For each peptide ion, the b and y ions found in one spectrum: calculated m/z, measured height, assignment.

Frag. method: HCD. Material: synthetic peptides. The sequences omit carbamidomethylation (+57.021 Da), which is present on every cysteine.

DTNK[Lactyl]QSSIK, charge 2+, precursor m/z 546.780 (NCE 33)
	147.113[75] y1
	217.082[11] b2
	260.197[30] y2
	347.229[45] y3
	434.261[79] y4
	562.320[73] y5
	762.436[100] y6
	977.526[66] y8

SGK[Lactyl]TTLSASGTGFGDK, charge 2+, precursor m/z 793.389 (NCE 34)
	145.061[4] b2
	147.113[14] y1
	262.140[7] y2
	319.161[24] y3
	345.177[100] b3
	446.225[15] b4
	466.230[16] y4
	523.251[34] y5
	547.272[3] b5
	624.299[12] y6
	660.356[3] b6
	681.320[32] y7
	768.352[45] y8
	839.389[38] y9
	926.421[92] y10
	1039.505[45] y11
	1140.553[44] y12
	1241.601[43] y13

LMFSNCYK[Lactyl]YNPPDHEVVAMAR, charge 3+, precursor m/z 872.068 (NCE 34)
	175.119[32] y1
	245.132[26] b2
	246.156[5] y2
	377.197[5] y3
	448.234[14] y4
	456.740[7] y8^2
	514.253[5] y9^2
	547.302[16] y5
	562.779[26] y10^2
	611.306[94] y11^2
	646.370[23] y6
	668.327[4] y12^2
	775.413[15] y7
	849.917[5] y14^2
	912.472[41] y8
	1027.499[11] y9
	1124.552[44] y10
	1221.604[100] y11
	1335.647[27] y12
	1498.711[16] y13

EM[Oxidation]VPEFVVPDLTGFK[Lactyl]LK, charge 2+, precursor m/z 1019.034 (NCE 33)
	147.113[32] y1
	277.085[60] b2
	376.154[19] b3
	460.313[9] y3
	664.403[16] y5
	749.317[6] b6
	765.451[13] y6
	848.386[10] b7
	878.535[9] y7
	1090.614[100] y9
	1189.683[23] y10
	1288.751[8] y11
	1435.820[12] y12
	1661.915[11] y14

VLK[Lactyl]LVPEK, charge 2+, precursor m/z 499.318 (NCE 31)
	147.113[33] y1
	213.160[18] b2
	276.155[10] y2
	373.208[100] y3
	393.242[13] y6^2
	413.276[48] b3
	449.784[15] y7^2
	472.277[27] y4
	526.360[10] b4
	585.361[24] y5
	625.428[5] b5
	785.477[59] y6
	898.561[15] y7

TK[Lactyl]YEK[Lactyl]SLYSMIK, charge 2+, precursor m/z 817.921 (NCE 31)
	147.113[22] y1
	260.197[14] y2
	302.171[100] b2
	391.237[8] y3
	441.216[1] b6^2
	465.234[25] b3
	478.269[31] y4
	497.758[1] b7^2
	579.290[1] b8^2
	585.807[1] y9^2
	594.277[7] b4
	622.806[1] b9^2
	641.333[22] y5
	667.339[2] y10^2
	754.417[11] y6
	767.397[4] y11^2
	794.393[1] b5
	841.449[24] y7
	881.425[2] b6
	994.509[2] b7
	1041.565[28] y8
	1170.608[29] y9
	1244.604[1] b9
	1333.671[71] y10
	1488.729[1] b11
	1533.787[1] y11

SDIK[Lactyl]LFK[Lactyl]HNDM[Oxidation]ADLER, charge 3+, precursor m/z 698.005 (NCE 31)
	175.119[100] y1
	203.066[27] b2
	209.126[6] y3^2
	304.162[9] y2
	316.150[32] b3
	417.246[35] y3
	516.266[26] b4
	558.741[44] y9^2
	603.310[10] y5
	629.350[7] b5
	658.799[42] y10^2
	671.836[3] b10^2
	732.333[57] y11^2
	750.345[5] y6
	776.419[3] b6
	780.872[3] b12^2
	788.875[68] y12^2
	838.385[10] b13^2
	865.372[13] y7
	888.933[68] y13^2
	894.927[3] b14^2
	945.475[23] y14^2
	979.415[21] y8
	1116.474[28] y9
	1227.637[13] b9
	1316.590[1] y10
	1463.658[3] y11

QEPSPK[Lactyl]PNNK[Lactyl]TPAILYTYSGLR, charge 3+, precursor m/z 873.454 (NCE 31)
	175.119[31] y1
	258.108[46] b2
	288.203[8] y2
	345.224[6] y3
	355.161[7] b3
	432.257[12] y4
	442.193[21] b4
	475.733[1] b8^2
	532.754[2] b9^2
	543.303[8] y9^2
	595.320[26] y5
	632.812[4] b10^2
	696.367[34] y6
	739.362[35] b6
	767.381[1] b13^2
	823.923[1] b14^2
	836.415[1] b7
	859.431[51] y7
	940.499[11] y16^2
	950.458[2] b8
	972.515[46] y8
	1012.520[6] b17^2
	1040.557[1] y17^2
	1064.501[10] b9
	1085.599[23] y9
	1089.084[2] y18^2
	1132.600[3] y19^2
	1137.568[1] b19^2
	1156.636[6] y10
	1253.689[100] y11
	1264.617[5] b10
	1354.737[14] y12
	1365.664[7] b11
	1462.717[1] b12
	1646.838[1] b14
	1668.896[1] y14
	1879.991[1] y16

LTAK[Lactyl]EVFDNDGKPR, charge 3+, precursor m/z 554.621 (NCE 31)
	175.119[12] y1
	200.637[1] y3^2
	215.139[56] b2
	229.148[6] y4^2
	272.172[100] y2
	286.176[1] b3
	286.661[5] y5^2
	308.171[1] b5^2
	343.683[12] y6^2
	400.267[4] y3
	401.196[44] y7^2
	431.239[1] b7^2
	457.288[30] y4
	474.730[15] y8^2
	486.292[6] b4
	524.265[17] y9^2
	572.315[12] y5
	588.786[30] y10^2
	615.335[4] b5
	686.358[24] y6
	688.844[29] y11^2
	714.403[4] b6
	724.362[31] y12^2
	774.886[27] y13^2
	801.385[39] y7
	861.472[1] b7
	948.453[51] y8
	1047.522[28] y9
	1176.564[25] y10

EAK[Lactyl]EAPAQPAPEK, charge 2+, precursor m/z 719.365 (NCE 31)
	147.113[32] y1
	201.087[6] b2
	276.155[12] y2
	349.671[1] b6^2
	373.208[52] y3
	401.203[70] b3
	419.227[7] y8^2
	444.245[14] y4
	449.219[1] b8^2
	454.745[2] y9^2
	530.246[7] b4
	533.264[1] b10^2
	541.298[58] y5
	601.283[9] b5
	619.325[5] y11^2
	669.357[4] y6
	698.336[1] b6
	740.394[7] y7
	769.373[2] b7
	837.446[100] y8
	897.431[2] b8
	908.484[50] y9
	994.484[1] b9
	1037.526[33] y10
	1237.642[2] y11

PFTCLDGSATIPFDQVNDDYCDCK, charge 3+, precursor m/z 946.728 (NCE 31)
	147.113[34] y1
	245.128[62] b2
	307.143[74] y2
	346.176[13] b3
	422.170[28] y3
	488.163[1] y7^2
	506.207[21] b4
	582.201[43] y4
	594.718[1] y9^2
	619.291[33] b5
	658.748[1] y10^2
	716.261[2] y11^2
	734.318[57] b6
	745.264[59] y5
	791.339[9] b7
	838.322[51] y13^2
	860.291[34] y6
	878.371[21] b8
	894.864[8] y14^2
	949.408[26] b9
	975.318[32] y7
	1024.422[1] y17^2
	1050.456[24] b10
	1089.361[100] y8
	1163.540[14] b11
	1188.430[37] y9
	1260.593[1] b12
	1316.488[8] y10
	1431.515[28] y11
	1578.583[13] y12
	1675.636[36] y13
	1788.720[1] y14

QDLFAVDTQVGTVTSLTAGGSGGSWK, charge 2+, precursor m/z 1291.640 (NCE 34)
	244.093[68] b2
	357.177[86] b3
	534.267[41] y5
	621.299[38] y6
	678.321[31] y7
	735.342[87] y8
	806.379[67] y9
	907.427[100] y10
	1020.511[19] y11
	1107.543[72] y12
	1208.591[98] y13
	1307.659[28] y14
	1408.707[20] y15
	1465.728[72] y16
	1564.797[35] y17

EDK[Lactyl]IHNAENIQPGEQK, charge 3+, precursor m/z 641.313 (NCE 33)
	147.113[7] y1
	245.077[2] b2
	275.171[8] y2
	279.642[10] b4^2
	279.648[10] y5^2
	404.214[2] y3
	445.193[5] b3
	461.235[16] y4
	505.233[1] b8^2
	558.288[100] y5
	562.254[6] b9^2
	682.826[2] b11^2
	682.831[2] y12^2
	686.347[7] y6
	695.336[4] b5
	799.431[3] y7
	809.379[4] b6
	880.416[7] b7
	913.474[5] y8
	1009.458[10] b8
	1042.516[1] y9
	1123.501[27] b9
	1236.585[7] b10
	1364.644[2] b11
	1364.655[2] y12

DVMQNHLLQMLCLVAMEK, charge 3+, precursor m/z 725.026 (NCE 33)
	147.113[14] y1
	215.103[39] b2
	276.155[20] y2
	346.143[5] b3
	407.196[37] y3
	419.697[2] b7^2
	425.712[6] y7^2
	474.202[2] b4
	476.239[4] b8^2
	478.233[69] y4
	482.254[2] y8^2
	540.269[16] b9^2
	577.301[46] y5
	588.245[3] b5
	605.789[10] b10^2
	662.331[1] b11^2
	690.385[43] y6
	724.887[1] y12^2
	725.304[25] b6
	793.417[3] y13^2
	838.388[36] b7
	848.423[4] b14^2
	850.416[100] y7
	914.468[1] y15^2
	951.472[48] b8
	963.500[42] y8
	979.988[12] y16^2
	1079.530[72] b9
	1094.541[27] y9
	1210.571[33] b10
	1222.599[14] y10
	1323.655[9] b11
	1335.683[12] y11
	1448.767[5] y12
	1483.685[3] b12
	1596.770[1] b13